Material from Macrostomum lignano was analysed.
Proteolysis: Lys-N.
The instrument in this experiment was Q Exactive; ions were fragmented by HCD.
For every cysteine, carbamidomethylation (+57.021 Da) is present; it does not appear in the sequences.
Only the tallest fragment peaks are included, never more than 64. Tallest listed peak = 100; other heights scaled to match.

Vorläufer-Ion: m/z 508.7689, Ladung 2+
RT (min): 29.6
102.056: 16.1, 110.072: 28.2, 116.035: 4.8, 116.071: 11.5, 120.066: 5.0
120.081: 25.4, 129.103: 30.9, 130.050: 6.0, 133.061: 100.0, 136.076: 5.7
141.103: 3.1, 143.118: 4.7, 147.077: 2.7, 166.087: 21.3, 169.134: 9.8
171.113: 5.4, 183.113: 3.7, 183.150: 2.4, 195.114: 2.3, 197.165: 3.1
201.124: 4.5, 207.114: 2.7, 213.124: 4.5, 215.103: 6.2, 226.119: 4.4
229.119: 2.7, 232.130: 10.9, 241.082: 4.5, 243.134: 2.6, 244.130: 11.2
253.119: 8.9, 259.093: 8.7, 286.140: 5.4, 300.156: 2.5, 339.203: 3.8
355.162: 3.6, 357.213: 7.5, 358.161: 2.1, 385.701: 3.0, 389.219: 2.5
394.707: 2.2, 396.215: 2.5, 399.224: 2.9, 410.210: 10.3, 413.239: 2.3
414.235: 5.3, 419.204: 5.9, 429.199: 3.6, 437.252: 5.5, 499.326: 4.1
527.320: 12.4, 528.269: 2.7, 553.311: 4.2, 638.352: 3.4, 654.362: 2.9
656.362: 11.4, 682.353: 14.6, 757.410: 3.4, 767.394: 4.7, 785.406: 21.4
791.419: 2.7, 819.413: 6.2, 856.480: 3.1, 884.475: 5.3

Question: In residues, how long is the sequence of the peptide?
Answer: Length: 9 residues.

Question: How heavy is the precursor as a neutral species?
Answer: A neutral mass of 1015.523 Da follows from (m/z − 1.00728) × 2.

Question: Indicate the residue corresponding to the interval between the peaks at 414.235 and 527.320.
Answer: The separation is 113.085, consistent with leucine or isoleucine (L/I) at residue mass 113.084.

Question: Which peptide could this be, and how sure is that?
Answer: KDLGLEEVN 99%

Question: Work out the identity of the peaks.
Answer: 102.056 is E immonium; 116.035 is y1-NH3; 133.061 is y1; 215.103 is y2-NH3; 226.119 is b2-H2O; 232.130 is y2; 244.130 is b2; 286.140 is internal DLG; 300.156 is internal GLE; 339.203 is b3-H2O; 357.213 is b3; 358.161 is internal EEV; 399.224 is internal DLGL; 413.239 is internal LGLE; 414.235 is b4; 429.199 is internal GLEE; 499.326 is a5; 527.320 is b5; 638.352 is b6-H2O; 656.362 is b6; 757.410 is a7; 767.394 is b7-H2O; 785.406 is b7; 856.480 is a8; 884.475 is b8